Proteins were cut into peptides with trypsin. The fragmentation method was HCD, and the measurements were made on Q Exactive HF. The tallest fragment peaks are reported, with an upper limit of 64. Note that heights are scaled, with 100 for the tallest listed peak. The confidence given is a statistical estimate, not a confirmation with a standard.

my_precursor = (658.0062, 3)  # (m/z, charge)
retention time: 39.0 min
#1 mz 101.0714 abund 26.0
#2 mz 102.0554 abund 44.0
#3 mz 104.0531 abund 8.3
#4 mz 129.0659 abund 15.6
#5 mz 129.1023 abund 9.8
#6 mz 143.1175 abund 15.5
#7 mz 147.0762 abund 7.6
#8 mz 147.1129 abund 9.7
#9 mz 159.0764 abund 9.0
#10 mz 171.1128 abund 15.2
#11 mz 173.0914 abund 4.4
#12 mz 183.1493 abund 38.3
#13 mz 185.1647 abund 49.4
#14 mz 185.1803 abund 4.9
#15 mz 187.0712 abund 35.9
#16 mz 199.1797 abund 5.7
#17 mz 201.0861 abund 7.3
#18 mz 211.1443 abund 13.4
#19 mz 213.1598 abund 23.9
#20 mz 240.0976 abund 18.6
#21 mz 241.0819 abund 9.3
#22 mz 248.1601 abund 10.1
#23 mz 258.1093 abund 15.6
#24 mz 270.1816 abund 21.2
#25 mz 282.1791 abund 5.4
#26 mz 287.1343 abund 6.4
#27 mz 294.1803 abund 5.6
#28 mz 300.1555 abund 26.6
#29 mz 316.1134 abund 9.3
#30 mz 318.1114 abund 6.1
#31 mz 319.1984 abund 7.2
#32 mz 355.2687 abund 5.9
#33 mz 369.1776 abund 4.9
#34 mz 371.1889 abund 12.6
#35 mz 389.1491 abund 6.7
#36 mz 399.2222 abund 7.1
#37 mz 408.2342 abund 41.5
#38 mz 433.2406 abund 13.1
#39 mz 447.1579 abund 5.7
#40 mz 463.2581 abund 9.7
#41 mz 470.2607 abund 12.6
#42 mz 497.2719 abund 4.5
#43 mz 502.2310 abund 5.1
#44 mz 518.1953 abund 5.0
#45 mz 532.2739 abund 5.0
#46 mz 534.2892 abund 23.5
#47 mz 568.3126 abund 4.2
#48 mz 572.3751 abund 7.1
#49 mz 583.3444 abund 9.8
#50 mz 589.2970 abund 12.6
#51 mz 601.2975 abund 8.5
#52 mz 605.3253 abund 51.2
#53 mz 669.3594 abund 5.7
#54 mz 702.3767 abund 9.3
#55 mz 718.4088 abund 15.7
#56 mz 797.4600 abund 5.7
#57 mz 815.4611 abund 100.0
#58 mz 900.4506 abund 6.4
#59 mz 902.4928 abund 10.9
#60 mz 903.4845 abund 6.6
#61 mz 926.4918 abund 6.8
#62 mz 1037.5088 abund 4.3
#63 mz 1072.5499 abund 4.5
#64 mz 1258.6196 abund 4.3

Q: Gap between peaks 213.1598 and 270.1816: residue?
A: With a residue mass of 57.0215, glycine (G) matches the gap of 57.0218.

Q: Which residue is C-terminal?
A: The residue is lysine (K).

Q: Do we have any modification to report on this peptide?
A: No, none.

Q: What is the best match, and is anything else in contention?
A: IVGIEAMGEEQPIATNATK
Assignment confidence: almost certain, 99%

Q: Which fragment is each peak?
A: 101.0714 (imm Q); 102.0554 (imm E); 104.0531 (imm M); 129.1023 (y1-H2O); 143.1175 (int GI-CO); 147.1129 (y1); 159.0764 (int GE-CO); 171.1128 (int GI); 173.0914 (int AT); 183.1493 (int PI-CO); 185.1647 (a2); 187.0712 (int GE); 201.0861 (int EA); 211.1443 (int PI); 213.1598 (b2); 240.0976 (int EQ-H2O); 248.1601 (y2); 258.1093 (int EQ); 270.1816 (b3); 282.1791 (int PIA); 287.1343 (int ATN); 300.1555 (int GIE); 316.1134 (int GEE); 318.1114 (int MGE); 319.1984 (y3); 389.1491 (int EAMG); 399.2222 (int VGIE); 408.2342 (y8^2); 433.2406 (y4); 463.2581 (y9-H2O^2); 497.2719 (int PIATN); 534.2892 (y5); 568.3126 (int PIATNA); 583.3444 (b6); 605.3253 (y6); 718.4088 (y7); 815.4611 (y8); 900.4506 (b9); 926.4918 (y9-NH3); 1258.6196 (y12)

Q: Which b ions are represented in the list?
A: b2, b3, b6 and b9.

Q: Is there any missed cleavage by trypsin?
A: It has none.

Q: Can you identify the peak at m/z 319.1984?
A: mz=319.1984; ion=y3; description=the last 3 residues (ATK), charge 1+